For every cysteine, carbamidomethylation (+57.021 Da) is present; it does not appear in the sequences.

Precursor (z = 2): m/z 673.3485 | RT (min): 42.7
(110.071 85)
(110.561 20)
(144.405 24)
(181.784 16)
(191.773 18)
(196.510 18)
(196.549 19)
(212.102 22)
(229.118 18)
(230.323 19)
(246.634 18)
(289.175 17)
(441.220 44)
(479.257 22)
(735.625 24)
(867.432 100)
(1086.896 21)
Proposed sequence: DLLHPTIDHER
How sure: very likely
Competing matches: n/a
Modifications: none
Precursor error: +2.8 ppm
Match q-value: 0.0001
Protein's organism: Sparus aurata
Residues the ladder does not order: D1-L2, L3-H4, P5-D8, H9-R11
Fragment matches: immonium H at 110.07, b(2) at 229.12, y(3) at 441.22, b(4) at 479.26, y(7) at 867.43

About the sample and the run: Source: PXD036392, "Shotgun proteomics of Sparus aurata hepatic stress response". The material is from Sparus aurata. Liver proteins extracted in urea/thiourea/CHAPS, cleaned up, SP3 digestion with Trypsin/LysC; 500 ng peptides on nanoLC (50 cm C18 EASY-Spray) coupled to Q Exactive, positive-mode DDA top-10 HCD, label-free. Experimental condition: material: liver; trial: net handling; time: 45 days. For digestion, trypsin was used. Measured on Q Exactive.